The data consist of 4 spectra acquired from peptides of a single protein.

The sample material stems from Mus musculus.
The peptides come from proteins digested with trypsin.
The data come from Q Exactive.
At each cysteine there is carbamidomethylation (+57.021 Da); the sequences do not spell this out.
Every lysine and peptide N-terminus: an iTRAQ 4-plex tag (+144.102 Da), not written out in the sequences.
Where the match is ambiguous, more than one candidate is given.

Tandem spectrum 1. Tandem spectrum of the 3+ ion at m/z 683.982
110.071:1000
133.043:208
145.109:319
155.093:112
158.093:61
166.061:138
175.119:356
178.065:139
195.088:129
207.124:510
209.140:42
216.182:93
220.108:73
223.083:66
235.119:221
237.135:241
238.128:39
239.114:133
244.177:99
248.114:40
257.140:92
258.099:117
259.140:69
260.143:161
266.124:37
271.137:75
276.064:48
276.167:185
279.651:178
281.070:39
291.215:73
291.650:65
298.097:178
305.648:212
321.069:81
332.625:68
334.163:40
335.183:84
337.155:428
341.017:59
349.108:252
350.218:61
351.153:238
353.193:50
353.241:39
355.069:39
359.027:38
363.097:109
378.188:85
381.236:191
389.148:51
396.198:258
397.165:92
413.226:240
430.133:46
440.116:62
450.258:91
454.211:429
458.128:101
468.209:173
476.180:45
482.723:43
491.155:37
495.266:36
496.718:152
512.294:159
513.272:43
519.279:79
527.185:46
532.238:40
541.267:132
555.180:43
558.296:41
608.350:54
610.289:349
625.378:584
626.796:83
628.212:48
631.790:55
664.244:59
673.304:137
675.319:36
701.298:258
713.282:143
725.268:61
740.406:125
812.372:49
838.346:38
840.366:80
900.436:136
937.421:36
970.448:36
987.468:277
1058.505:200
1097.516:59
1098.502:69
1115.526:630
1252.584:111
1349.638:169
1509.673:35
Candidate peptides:
1) VHCCPHGASCDLVHTR (99%)
Labelled peaks: 110.071 (imm H), 133.043 (imm C(cam)), 145.109 (tag ion), 158.093 (y1-NH3), 175.119 (y1), 195.088 (internal-HG), 207.124 (internal-PH-CO), 209.140 (internal-VH-CO), 216.182 (a1), 235.119 (internal-PH), 237.135 (internal-VH), 239.114 (internal-HT), 244.177 (b1), 259.140 (y2-NH3), 266.124 (internal-HGA), 271.137 (b3++), 276.064 (internal-CD), 276.167 (y2), 298.097 (internal-HC), 321.069 (internal-CC), 350.218 (internal-LVH), 351.153 (b4++), 353.241 (a2), 363.097 (internal-SCD), 381.236 (b2), 389.148 (internal-CDL), 396.198 (y3-NH3), 413.226 (y3), 458.128 (internal-HCC), 468.209 (b6++), 476.180 (internal-SCDL), 495.266 (y4-NH3), 496.718 (b7++), 512.294 (y4), 513.272 (a3), 532.238 (b8++), 541.267 (b3), 555.180 (internal-HCCP), 608.350 (y5-NH3), 625.378 (y5), 626.796 (y11++), 673.304 (a4), 675.319 (y12++), 701.298 (b4), 713.282 (b11++), 740.406 (y6), 900.436 (y7), 970.448 (y8-NH3), 987.468 (y8), 1058.505 (y9), 1097.516 (y10-H2O), 1098.502 (y10-NH3), 1115.526 (y10), 1252.584 (y11), 1349.638 (y12), 1509.673 (y13)

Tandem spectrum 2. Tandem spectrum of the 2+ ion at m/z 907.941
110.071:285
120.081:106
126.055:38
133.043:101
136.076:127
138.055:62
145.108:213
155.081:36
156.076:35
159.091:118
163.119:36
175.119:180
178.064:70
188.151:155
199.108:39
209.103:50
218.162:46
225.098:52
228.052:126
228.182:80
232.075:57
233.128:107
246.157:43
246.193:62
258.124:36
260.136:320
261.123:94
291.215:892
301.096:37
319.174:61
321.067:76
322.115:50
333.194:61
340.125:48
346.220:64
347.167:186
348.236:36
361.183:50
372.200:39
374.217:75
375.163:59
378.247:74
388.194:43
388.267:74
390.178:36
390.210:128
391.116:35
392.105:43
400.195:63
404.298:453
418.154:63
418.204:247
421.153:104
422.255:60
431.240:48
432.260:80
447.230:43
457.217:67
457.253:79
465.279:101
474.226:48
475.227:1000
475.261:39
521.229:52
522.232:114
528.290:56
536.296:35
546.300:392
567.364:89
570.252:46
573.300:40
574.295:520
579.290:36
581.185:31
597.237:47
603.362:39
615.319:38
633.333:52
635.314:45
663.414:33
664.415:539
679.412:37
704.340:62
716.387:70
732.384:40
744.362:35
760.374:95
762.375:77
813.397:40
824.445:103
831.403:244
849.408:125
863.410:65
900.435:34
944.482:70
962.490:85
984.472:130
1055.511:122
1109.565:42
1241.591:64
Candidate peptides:
1) DSAGVWACCPYLK (99%)
Labelled peaks: 133.043 (imm C(cam)), 136.076 (imm Y), 145.108 (tag ion), 159.091 (imm W), 232.075 (internal-AC), 233.128 (internal-PY-CO), 258.124 (internal-WA), 260.136 (b1), 261.123 (internal-PY), 291.215 (y1), 319.174 (a2), 321.067 (internal-CC), 347.167 (b2), 390.210 (a3), 392.105 (internal-ACC), 400.195 (b3-H2O), 404.298 (y2), 418.154 (internal-WAC), 418.204 (b3), 421.153 (internal-CPY), 447.230 (a4), 457.217 (b4-H2O), 475.227 (b4), 546.300 (a5), 567.364 (y3), 574.295 (b5), 581.185 (internal-CCPY), 664.415 (y4), 732.384 (a6), 760.374 (b6), 813.397 (b7-H2O), 824.445 (y5), 831.403 (b7), 984.472 (y6), 1055.511 (y7), 1241.591 (y8)

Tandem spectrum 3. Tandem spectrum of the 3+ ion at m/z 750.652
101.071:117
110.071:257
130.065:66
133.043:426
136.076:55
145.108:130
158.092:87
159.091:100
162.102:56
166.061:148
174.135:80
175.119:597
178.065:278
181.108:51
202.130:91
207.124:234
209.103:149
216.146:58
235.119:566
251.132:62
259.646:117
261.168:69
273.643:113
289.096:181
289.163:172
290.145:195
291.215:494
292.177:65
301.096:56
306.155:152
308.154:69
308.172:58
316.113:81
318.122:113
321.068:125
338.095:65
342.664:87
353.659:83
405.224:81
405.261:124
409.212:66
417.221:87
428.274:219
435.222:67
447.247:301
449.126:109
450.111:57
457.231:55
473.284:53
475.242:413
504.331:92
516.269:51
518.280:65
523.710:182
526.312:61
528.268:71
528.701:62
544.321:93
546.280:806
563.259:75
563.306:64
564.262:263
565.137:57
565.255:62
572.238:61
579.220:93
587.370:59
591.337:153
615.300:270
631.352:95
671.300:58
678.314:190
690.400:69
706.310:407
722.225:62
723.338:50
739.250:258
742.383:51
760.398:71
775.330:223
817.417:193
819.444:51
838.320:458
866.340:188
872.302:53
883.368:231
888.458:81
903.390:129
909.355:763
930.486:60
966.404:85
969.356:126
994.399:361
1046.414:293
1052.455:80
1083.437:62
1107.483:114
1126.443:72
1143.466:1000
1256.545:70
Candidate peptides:
1) GSWACCQLPHAVCCEDR (99%)
Labelled peaks: 101.071 (imm Q), 110.071 (imm H), 133.043 (imm C(cam)), 145.108 (tag ion), 158.092 (y1-NH3), 159.091 (imm W), 174.135 (a1), 175.119 (y1), 181.108 (internal-HA-CO), 202.130 (b1), 207.124 (internal-PH-CO), 209.103 (internal-HA), 235.119 (internal-PH), 261.168 (a2), 289.096 (internal-CQ), 289.163 (b2), 290.145 (y2), 306.155 (internal-PHA), 308.172 (internal-HAV), 321.068 (internal-CC), 405.224 (internal-PHAV), 447.247 (a3), 449.126 (internal-CCQ), 450.111 (internal-CCE), 457.231 (b3-H2O), 475.242 (b3), 523.710 (y8++), 528.268 (b4-H2O), 546.280 (b4), 565.137 (internal-CCED), 565.255 (internal-PHAVC), 572.238 (y9++), 579.220 (y4), 671.300 (b10++), 678.314 (a5), 706.310 (b5), 722.225 (y5-NH3), 739.250 (y5), 838.320 (y6), 866.340 (b6), 909.355 (y7), 966.404 (a7), 994.399 (b7), 1046.414 (y8), 1107.483 (b8), 1126.443 (y9-NH3), 1143.466 (y9), 1256.545 (y10)

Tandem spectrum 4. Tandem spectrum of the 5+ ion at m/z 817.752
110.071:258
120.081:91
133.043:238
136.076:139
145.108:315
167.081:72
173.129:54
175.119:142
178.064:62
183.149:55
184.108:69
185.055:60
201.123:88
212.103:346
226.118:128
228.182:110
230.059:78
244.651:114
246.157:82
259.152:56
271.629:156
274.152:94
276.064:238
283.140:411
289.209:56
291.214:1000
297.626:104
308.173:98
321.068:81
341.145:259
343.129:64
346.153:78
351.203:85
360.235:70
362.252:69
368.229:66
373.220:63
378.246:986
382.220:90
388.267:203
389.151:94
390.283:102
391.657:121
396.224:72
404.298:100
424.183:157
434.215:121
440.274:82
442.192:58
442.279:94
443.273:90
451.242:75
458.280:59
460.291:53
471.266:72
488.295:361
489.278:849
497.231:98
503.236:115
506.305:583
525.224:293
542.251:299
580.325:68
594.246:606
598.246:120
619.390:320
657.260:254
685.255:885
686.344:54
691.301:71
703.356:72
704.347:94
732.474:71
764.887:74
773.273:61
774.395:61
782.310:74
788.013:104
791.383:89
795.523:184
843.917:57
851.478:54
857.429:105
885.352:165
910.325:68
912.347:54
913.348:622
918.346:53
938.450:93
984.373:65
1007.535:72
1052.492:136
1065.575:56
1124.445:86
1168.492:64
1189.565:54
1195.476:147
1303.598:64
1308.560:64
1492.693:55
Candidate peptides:
1) YGCCPMPNAICCSDHLHCCPQDTVCDLIQSK (99%)
Labelled peaks: 110.071 (imm H), 133.043 (imm C(cam)), 136.076 (imm Y), 145.108 (tag ion), 173.129 (internal-TV-CO), 184.108 (internal-PN-CO), 201.123 (internal-TV), 212.103 (internal-PN), 226.118 (internal-PQ), 244.651 (y3-H2O++), 276.064 (internal-CD), 283.140 (internal-PNA), 291.214 (y1), 308.173 (b1), 321.068 (internal-CC), 341.145 (internal-PQD), 360.235 (y2-H2O), 378.246 (y2), 389.151 (internal-CDL), 396.224 (internal-PNAI), 442.192 (internal-PQDT), 488.295 (y3-H2O), 489.278 (y3-NH3), 497.231 (a3), 503.236 (internal-DHLH), 506.305 (y3), 525.224 (b3), 619.390 (y4), 657.260 (a4), 685.255 (b4), 732.474 (y5), 774.395 (y12++), 782.310 (b5), 885.352 (a6), 913.348 (b6), 984.373 (b15++), 1007.535 (y7), 1124.445 (b8), 1195.476 (b9), 1308.560 (b10)

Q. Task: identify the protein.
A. Progranulin (Grn, P28798).

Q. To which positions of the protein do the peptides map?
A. VHCCPHGASCDLVHTR (161-176), YGCCPMPNAICCSDHLHCCPQDTVCDLIQSK (228-258), GSWACCQLPHAVCCEDR (460-476), DSAGVWACCPYLK (532-544).

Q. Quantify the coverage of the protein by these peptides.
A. 77 of 589 residues, which is 13%.